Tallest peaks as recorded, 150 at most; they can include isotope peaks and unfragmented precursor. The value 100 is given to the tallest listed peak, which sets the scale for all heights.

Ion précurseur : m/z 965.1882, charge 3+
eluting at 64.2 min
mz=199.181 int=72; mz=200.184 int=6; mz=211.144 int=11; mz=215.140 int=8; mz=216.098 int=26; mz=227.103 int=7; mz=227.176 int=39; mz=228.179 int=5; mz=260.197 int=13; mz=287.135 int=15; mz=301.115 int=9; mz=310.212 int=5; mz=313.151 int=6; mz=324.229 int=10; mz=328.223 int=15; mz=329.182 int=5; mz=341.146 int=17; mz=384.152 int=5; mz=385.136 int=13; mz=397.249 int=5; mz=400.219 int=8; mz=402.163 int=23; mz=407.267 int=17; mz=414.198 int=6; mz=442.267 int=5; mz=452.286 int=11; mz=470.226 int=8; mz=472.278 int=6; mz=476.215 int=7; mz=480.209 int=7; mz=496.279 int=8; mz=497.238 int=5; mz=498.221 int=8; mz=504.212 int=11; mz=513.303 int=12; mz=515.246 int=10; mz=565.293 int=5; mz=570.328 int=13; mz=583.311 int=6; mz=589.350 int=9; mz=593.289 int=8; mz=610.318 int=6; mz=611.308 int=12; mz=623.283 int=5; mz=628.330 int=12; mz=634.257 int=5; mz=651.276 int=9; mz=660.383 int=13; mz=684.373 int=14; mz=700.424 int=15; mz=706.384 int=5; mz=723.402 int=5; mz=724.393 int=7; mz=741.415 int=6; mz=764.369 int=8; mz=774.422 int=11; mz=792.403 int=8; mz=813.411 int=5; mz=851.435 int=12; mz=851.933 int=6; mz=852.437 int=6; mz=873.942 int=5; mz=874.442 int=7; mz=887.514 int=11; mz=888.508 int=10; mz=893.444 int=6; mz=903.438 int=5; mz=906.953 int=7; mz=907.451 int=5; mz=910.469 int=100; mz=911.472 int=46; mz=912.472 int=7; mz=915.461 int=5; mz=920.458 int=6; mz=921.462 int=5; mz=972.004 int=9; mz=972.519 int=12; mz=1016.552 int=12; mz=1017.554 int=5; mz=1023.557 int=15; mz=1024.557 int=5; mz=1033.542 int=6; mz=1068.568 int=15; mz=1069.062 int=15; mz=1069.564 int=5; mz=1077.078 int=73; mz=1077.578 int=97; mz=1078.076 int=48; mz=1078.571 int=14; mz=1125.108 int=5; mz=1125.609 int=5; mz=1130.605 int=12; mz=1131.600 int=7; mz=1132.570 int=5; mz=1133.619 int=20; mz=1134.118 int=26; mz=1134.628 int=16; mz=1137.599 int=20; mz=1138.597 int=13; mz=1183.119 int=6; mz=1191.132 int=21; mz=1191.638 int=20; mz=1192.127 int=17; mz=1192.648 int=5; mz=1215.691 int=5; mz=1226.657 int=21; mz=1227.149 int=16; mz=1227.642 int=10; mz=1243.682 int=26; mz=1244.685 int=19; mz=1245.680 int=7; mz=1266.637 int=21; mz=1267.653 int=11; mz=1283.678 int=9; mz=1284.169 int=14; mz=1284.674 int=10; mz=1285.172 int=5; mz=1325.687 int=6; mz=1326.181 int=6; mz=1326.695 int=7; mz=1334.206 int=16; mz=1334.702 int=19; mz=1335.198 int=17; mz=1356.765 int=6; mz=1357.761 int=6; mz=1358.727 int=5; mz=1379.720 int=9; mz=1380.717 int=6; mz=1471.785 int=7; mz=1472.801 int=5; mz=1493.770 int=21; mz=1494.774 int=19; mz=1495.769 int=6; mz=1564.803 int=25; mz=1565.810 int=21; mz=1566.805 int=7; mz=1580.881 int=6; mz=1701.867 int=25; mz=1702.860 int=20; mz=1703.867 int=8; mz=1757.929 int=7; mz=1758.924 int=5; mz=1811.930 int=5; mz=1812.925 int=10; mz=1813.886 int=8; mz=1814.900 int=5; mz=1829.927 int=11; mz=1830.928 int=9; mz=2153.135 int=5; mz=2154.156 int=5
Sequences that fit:
- LLTNADLPLIQHANLENLPENYFLK (99%)
Mods: none
Bond coverage: 21 of 24
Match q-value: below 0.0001
Protein match: N-acetyltransferase domain-containing protein (FUG_LOCUS34986, A0A2H3FF89)
Measured neutral mass: 2892.543 Da
Identified fragments:
910.469	y7
1077.578	y18²⁺ isotope
1077.078	y18²⁺
199.181	a2
1078.076	y18²⁺ 2nd isotope
911.472	y7 isotope
227.176	b2
216.098	TN internal
1134.118	y19²⁺ isotope
1564.803	y13
1701.867	y14
402.163	TNAD internal
1191.132	y20²⁺
1565.810	y13 isotope
1493.770	y12
1226.657	y21²⁺
1266.637	y10
1702.860	y14 isotope
1191.638	y20²⁺ isotope
1133.619	y19²⁺
1137.599	y9
1334.702	y23²⁺ isotope
1494.774	y12 isotope
1335.198	y23²⁺ 2nd isotope
407.267	y3
341.146	PEN internal
1134.628	y19²⁺ 2nd isotope
1334.206	y23²⁺
1227.149	y21²⁺ isotope
1068.568	y18-NH3²⁺
1069.062	y18-NH3²⁺ isotope
1023.557	y8
287.135	TNA internal
328.223	b3
1078.571	y18²⁺ 3rd isotope
684.373	y5
1284.169	y22²⁺ isotope
260.197	y2
570.328	y4
660.383	PLIQHA internal
1138.597	y9 isotope
628.330	b6
611.308	b6-NH3
513.303	b5
851.435	y14²⁺
211.144	LP internal
504.212	PENY internal
1829.927	y15
452.286	PLIQ internal
324.229	LPL internal
1227.642	y21²⁺ 2nd isotope
1284.674	y22²⁺ 2nd isotope
1812.925	y15-H2O isotope
301.115	NAD internal
1830.928	y15 isotope
972.004	y16²⁺
1379.720	y11
651.276	PENYF internal
1283.678	y22²⁺
589.350	PLIQH internal
496.279	b5-NH3
1703.867	y14 2nd isotope
400.219	LTNA internal
215.140	LT internal
912.472	y7 2nd isotope
906.953	y15-NH3²⁺
724.393	b7-NH3
1566.805	y13 2nd isotope
1326.695	y23-NH3²⁺ 2nd isotope
227.103	PE internal
893.444	y7-NH3
1380.717	y11 isotope
1326.181	y23-NH3²⁺ isotope
1495.769	y12 2nd isotope
610.318	b6-H2O
200.184	a2 isotope
1325.687	y23-NH3²⁺
741.415	b7
851.933	y14²⁺ isotope
414.198	NADL internal
852.437	y14²⁺ 2nd isotope
2154.156	y18 isotope
907.451	y15-NH3²⁺ isotope
915.461	y15²⁺
1125.609	y19-NH3²⁺ isotope
1024.557	y8 isotope
813.411	y6
228.179	b2 isotope
723.402	b7-H2O
1285.172	y22²⁺ 3rd isotope
1125.108	y19-NH3²⁺
2153.135	y18
1069.564	y18-NH3²⁺ 2nd isotope
1811.930	y15-H2O
310.212	b3-H2O
329.182	LTN internal
442.267	b4

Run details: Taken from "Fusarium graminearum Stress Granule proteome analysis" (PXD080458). The sample derives from Fusarium graminearum. Recorded for this sample: extract: stress granule-enriched fraction. Digest: trypsin. Data acquired on Q Exactive.